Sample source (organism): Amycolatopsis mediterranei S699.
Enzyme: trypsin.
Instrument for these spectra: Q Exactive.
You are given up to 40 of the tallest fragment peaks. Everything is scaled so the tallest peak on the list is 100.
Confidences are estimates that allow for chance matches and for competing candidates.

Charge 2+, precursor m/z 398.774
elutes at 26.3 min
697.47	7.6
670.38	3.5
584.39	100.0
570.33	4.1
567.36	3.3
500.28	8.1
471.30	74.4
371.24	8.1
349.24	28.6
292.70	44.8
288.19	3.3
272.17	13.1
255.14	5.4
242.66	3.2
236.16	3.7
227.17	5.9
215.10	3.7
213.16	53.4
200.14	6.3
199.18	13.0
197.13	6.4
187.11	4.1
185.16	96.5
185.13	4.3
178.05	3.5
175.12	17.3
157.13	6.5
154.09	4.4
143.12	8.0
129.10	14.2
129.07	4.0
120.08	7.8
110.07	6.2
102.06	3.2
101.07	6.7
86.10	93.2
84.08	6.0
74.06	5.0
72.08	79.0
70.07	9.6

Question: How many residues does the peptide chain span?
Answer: Number of residues: 7.

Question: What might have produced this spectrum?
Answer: VLLAKPR 98%

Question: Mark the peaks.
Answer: imm. P 70.07, imm. V 72.08, imm. K-NH3 84.08, imm. L/I 86.10, internal LA-CO 157.13, y1 175.12, internal LA 185.13, a2 185.16, internal LL-CO 199.18, internal AK 200.14, b2 213.16, internal LL 227.17, y4++ 236.16, y2-NH3 255.14, y2 272.17, y5++ 292.70, y6++ 349.24, y4 471.30, y5-NH3 567.36, y5 584.39, y6 697.47

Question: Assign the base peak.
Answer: That's y5 at m/z 584.39, in other words the last 5 residues (LAKPR), charge 1+.

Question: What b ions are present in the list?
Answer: b2.